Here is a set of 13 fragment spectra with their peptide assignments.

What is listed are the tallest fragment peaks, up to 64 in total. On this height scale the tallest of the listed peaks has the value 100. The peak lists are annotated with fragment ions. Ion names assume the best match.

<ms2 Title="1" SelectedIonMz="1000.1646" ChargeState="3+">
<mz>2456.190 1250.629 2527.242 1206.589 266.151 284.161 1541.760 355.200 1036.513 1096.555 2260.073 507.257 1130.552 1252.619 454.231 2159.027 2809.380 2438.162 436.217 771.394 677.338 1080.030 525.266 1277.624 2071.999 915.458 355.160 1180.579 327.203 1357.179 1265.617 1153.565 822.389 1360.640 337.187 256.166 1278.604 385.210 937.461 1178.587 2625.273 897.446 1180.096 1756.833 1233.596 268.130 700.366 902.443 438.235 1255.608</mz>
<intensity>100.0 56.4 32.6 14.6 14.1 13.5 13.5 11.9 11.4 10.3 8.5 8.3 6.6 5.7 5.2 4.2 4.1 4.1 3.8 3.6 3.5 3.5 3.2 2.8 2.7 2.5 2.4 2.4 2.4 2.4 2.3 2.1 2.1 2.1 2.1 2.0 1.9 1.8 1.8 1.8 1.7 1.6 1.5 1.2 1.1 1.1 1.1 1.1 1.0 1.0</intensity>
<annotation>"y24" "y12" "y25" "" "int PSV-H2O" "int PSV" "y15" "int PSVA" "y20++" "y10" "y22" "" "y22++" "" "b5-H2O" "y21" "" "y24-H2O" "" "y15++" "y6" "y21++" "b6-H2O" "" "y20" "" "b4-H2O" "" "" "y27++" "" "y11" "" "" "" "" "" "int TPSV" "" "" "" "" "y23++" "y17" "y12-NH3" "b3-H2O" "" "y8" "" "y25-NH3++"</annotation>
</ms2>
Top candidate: STPSVAPVTSPFASQPGHPGPPPQGPYGQR
Estimated probability: 90%
Precursor error: -0.4 ppm
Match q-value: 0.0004
Order taken from the database: S1-P3, S4-V5, P11-A13, S14-Q15, P16-H18, P23-Q24, G25-R30

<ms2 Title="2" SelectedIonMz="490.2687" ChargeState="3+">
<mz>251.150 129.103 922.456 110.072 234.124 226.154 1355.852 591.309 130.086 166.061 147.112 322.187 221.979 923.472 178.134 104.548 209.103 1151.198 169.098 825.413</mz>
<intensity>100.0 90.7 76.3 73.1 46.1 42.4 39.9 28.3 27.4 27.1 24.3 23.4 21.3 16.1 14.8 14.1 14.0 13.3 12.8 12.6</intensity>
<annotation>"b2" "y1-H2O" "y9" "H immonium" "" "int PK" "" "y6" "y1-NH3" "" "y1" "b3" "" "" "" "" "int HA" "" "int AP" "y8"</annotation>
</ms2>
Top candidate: LHAPKPSFSAQSAK
Estimated probability: 90%
Precursor error: +0.6 ppm
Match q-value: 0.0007
Order taken from the database: L1-H2, P4-K5, S7-F8, S9-A13

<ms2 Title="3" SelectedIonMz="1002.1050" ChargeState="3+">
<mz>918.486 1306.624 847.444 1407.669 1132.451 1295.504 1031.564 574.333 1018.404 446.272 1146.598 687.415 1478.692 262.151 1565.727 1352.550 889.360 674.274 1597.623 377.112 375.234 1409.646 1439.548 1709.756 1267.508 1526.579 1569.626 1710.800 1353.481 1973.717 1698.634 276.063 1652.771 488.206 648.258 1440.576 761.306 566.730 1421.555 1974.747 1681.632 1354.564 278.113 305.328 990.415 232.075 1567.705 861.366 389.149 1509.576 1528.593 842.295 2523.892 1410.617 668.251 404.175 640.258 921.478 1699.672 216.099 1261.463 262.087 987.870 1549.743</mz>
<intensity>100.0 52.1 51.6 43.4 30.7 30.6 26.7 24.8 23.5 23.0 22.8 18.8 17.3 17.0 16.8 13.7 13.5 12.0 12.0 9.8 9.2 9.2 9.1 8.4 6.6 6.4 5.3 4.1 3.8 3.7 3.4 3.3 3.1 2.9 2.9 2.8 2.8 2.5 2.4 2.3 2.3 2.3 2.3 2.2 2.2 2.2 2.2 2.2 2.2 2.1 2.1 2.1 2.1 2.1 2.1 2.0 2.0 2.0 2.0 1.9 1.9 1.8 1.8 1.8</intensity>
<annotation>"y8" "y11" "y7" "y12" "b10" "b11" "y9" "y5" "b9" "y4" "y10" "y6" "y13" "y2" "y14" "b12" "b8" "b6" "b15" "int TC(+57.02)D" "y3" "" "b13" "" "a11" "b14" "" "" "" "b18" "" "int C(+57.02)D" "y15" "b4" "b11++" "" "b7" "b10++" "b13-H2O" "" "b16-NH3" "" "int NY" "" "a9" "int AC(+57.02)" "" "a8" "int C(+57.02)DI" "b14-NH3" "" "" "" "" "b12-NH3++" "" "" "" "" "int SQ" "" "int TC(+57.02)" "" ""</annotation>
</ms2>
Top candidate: SEDRGESQENYGSSATC(+57.02)DIAC(+57.02)LQALSR
Estimated probability: 99%
Precursor error: -0.1 ppm
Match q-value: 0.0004
Order taken from the database: S1-R4, G5-E6, S26-R27

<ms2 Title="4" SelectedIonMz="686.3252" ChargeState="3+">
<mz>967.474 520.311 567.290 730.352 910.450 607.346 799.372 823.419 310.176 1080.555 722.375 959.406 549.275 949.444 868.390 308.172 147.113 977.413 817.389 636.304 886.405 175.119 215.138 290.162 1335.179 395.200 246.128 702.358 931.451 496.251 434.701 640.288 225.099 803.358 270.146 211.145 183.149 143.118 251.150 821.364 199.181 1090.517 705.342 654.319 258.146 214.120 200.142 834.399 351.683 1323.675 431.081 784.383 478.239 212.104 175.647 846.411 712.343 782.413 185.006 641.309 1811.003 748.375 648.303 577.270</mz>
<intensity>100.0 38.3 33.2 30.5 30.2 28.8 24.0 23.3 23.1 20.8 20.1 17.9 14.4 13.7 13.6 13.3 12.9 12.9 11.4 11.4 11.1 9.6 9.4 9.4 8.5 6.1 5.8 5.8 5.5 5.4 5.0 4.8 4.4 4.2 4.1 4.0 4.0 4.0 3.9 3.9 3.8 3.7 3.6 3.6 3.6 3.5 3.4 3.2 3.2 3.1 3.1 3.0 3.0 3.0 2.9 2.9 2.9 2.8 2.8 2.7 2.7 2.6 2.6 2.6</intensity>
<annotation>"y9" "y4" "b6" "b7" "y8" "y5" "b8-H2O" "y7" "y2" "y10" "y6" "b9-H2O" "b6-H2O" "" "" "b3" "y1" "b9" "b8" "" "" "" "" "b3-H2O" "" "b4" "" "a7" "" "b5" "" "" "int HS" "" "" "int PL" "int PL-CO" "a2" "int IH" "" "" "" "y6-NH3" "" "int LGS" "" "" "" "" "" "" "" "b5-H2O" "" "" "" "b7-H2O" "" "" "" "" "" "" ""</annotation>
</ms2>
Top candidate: GIHSTAYSC(+57.02)LGSTDSPLYK
Estimated probability: 99%
Precursor error: -1.6 ppm
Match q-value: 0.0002
Order taken from the database: G1-H3, P16-L17

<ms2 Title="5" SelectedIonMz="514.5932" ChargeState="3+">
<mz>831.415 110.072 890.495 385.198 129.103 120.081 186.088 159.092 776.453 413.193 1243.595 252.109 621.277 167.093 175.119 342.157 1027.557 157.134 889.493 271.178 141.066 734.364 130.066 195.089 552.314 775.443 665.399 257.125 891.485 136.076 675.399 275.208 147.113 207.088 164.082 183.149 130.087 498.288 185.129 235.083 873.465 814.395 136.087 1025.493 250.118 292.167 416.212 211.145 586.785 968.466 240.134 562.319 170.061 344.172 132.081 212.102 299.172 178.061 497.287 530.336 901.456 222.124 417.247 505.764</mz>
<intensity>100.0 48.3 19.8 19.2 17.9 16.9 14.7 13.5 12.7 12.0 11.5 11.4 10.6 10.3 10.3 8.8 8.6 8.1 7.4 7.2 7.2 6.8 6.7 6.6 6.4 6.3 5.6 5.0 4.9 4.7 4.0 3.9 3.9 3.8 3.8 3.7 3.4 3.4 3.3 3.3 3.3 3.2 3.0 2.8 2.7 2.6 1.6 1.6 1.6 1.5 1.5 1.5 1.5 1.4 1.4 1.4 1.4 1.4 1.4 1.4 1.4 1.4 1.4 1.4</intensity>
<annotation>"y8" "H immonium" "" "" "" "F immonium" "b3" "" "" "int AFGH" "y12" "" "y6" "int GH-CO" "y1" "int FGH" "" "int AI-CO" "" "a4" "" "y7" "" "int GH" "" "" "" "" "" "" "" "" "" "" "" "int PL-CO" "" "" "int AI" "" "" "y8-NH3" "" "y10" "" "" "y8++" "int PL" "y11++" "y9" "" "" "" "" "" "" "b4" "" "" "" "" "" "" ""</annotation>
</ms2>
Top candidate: GGAIAFGHPLGC(+57.02)TGAR
Estimated probability: 99%
Precursor error: +0.6 ppm
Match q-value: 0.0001
Protein match: 3-ketoacyl-CoA thiolase (BJF96_g2955, A0A2J8E927)
Organism: Verticillium dahliae
Order taken from the database: G1-A3, G11-A15

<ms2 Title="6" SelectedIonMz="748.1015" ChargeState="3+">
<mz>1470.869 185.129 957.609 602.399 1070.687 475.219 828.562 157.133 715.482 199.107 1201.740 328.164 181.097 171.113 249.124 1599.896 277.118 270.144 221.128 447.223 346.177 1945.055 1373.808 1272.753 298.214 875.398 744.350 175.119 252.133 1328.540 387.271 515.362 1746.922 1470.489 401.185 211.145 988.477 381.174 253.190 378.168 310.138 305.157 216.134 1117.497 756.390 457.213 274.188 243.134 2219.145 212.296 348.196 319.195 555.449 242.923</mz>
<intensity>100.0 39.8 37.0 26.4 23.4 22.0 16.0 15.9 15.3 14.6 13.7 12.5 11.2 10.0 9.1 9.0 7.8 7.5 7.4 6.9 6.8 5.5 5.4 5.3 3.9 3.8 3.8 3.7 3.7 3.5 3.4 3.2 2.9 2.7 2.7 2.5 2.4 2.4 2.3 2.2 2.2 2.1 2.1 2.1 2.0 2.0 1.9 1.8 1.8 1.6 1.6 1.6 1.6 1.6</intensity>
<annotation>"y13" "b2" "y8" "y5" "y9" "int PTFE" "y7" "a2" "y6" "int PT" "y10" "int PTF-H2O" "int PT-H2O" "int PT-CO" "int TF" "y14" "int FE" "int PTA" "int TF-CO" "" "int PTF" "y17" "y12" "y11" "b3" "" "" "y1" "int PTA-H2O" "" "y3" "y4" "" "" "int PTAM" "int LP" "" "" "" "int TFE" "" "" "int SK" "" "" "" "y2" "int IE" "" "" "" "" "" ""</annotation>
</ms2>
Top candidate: IALPTFEPTAMIELISKLVR
Estimated probability: 99%
Precursor error: +0.9 ppm
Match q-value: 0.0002
Protein match: Branched-chain-amino-acid aminotransferase (BJF96_g2961, A0A2J8DJJ2)
Organism: Verticillium dahliae
Order taken from the database: I1-A2, P4-F6

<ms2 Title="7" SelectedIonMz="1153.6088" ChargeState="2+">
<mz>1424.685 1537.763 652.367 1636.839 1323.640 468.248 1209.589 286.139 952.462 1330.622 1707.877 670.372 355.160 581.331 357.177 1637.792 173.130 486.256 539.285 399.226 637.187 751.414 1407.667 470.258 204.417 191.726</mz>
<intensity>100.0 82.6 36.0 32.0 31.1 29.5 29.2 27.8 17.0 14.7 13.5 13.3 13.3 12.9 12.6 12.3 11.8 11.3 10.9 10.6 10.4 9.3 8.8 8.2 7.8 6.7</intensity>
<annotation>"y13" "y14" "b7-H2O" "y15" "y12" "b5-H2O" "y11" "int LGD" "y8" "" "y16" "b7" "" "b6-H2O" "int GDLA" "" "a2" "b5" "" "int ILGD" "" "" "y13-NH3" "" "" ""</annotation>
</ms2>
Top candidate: SILGDLAVLTNGTVFSDELDVK
Estimated probability: 90%
Precursor error: -1.0 ppm
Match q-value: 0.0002
Order taken from the database: S1-D5, G12-V14, F15-K22

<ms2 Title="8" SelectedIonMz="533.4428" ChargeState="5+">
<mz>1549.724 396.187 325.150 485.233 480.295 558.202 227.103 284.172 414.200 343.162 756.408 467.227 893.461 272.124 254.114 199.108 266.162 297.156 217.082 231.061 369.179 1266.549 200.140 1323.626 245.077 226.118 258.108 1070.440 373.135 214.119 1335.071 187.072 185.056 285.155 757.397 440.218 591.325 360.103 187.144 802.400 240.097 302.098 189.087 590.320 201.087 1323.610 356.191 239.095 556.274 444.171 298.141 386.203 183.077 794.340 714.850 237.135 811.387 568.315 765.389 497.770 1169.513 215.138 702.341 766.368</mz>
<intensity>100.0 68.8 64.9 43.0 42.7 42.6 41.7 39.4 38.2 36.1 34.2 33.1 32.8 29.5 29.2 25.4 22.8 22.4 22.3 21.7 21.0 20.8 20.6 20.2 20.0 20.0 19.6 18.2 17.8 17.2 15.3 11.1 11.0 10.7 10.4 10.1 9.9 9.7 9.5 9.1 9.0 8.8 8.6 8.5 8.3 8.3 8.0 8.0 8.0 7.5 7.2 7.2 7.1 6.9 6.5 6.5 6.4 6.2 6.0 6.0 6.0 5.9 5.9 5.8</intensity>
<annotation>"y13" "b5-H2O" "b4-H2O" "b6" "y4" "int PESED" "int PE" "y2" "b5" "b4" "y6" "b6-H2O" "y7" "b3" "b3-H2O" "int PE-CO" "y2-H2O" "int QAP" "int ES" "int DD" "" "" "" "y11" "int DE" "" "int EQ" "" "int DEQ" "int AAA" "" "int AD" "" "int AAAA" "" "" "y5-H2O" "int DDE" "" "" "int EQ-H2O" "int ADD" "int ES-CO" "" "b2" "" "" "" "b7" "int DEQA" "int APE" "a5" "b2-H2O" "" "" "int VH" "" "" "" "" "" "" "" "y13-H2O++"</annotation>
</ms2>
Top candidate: EAAAAAADDEQAPESEDVHFEPVHK
Estimated probability: 99%
Precursor error: -0.3 ppm
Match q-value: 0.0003
Order taken from the database: E1-A2, D8-A12, P13-E14, S15-V18, F20-E21, P22-V23, H24-K25

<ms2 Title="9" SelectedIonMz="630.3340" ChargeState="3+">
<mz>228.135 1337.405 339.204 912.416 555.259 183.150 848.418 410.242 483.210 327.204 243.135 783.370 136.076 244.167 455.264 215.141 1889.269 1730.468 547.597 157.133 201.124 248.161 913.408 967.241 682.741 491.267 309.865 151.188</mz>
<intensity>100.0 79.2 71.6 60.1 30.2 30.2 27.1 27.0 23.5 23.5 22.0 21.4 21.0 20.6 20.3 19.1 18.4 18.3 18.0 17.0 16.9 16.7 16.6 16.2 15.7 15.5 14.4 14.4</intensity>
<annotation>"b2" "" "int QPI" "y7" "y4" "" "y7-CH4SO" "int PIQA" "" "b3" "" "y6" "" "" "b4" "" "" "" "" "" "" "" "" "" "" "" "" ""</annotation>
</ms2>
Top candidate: LNVQPIQAIEEVNM(+15.99)FK
Estimated probability: 90%
Precursor error: +2.0 ppm
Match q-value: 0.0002
Order taken from the database: L1-N2, P5-I9, E11-V12, N13-K16

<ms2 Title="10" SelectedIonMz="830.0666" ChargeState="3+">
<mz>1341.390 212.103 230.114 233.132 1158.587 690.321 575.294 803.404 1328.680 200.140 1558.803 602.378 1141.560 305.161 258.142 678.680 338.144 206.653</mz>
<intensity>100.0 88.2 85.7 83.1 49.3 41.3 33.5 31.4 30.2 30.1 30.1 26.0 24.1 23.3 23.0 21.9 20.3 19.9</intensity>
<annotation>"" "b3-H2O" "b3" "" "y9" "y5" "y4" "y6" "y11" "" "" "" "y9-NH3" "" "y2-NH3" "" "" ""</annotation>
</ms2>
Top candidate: AASASGNADWTQAVNQLLDHYQK
Estimated probability: 90%
Precursor error: +0.0 ppm
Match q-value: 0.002
Protein match: Dolichyl-diphosphooligosaccharide--protein glycosyltransferase subunit OST2 (BJF96_g7521, A0A2J8F1J9)
Organism: Verticillium dahliae
Order taken from the database: A1-S3, A4-Q12, A13-V14, N15-L17, H20-K23

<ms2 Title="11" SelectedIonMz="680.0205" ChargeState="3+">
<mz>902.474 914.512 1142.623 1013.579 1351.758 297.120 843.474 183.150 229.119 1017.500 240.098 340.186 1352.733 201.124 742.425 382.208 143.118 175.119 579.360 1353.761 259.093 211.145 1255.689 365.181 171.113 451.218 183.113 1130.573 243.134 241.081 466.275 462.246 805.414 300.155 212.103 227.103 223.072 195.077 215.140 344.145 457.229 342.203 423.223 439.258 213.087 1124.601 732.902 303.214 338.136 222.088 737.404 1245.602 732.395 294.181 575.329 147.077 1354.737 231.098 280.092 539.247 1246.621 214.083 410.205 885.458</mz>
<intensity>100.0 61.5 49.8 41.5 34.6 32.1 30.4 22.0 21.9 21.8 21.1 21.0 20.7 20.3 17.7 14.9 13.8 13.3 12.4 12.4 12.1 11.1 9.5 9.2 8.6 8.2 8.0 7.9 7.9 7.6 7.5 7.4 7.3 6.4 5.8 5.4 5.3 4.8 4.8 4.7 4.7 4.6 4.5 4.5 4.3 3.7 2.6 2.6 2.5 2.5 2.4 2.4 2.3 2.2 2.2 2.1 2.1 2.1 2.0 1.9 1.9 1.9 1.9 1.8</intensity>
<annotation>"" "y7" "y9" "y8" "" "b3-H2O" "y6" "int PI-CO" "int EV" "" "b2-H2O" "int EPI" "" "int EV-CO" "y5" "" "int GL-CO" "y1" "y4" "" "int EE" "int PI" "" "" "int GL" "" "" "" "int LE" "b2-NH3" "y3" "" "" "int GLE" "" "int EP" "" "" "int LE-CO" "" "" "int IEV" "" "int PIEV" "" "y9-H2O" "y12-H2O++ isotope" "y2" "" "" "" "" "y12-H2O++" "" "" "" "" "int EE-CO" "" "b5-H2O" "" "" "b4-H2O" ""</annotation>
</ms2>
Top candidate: EQGLEEPIEVATYLYKR
Estimated probability: 99%
Precursor error: -1.1 ppm
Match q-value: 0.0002
Protein match: Pyruvate decarboxylase (BJF96_g10023, A0A2J8D0J1)
Organism: Verticillium dahliae
Order taken from the database: E1-I8

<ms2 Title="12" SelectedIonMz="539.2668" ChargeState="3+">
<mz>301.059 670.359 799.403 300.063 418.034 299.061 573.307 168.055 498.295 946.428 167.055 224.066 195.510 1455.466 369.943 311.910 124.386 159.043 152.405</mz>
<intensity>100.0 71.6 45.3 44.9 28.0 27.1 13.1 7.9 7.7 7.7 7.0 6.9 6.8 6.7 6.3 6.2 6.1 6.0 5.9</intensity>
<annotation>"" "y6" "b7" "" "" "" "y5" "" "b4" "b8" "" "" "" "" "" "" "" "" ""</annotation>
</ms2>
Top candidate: RIVEGEDM(+15.99)PGVQNR
Estimated probability: 90%
Precursor error: +0.1 ppm
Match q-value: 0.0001
Order taken from the database: R1-E4, G5-D7, G10-R14

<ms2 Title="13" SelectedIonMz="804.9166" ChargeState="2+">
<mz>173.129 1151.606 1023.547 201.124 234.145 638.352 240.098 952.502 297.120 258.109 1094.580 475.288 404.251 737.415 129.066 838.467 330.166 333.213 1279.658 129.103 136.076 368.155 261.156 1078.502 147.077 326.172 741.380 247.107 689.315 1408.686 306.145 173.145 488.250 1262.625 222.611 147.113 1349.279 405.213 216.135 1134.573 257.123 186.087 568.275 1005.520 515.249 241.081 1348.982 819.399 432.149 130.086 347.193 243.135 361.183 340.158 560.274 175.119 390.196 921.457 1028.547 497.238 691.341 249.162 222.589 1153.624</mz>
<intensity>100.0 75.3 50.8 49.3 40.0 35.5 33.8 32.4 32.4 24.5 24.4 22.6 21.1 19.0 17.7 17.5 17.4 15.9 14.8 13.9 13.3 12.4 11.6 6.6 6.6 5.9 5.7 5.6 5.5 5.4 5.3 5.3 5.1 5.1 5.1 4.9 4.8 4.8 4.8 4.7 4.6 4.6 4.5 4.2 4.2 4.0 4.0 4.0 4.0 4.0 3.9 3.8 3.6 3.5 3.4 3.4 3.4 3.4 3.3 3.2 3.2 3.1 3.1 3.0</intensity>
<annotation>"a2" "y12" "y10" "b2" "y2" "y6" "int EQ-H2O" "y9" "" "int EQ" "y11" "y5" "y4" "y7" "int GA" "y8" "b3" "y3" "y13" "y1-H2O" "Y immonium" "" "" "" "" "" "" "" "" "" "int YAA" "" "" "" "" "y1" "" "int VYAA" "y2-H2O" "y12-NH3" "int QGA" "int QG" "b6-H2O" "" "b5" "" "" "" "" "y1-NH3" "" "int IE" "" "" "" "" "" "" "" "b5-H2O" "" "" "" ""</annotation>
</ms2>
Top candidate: SIEQGAANTVYAAVSK
Estimated probability: 99%
Precursor error: +2.0 ppm
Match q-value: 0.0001
Order taken from the database: S1-I2

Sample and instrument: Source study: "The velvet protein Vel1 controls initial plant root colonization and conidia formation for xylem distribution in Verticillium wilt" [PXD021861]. The sample under study is from Verticillium dahliae JR2. Protease for the digest: trypsin. The spectra were recorded on Q Exactive HF. Charge deconvolution was applied to those fragments whose charge was readable.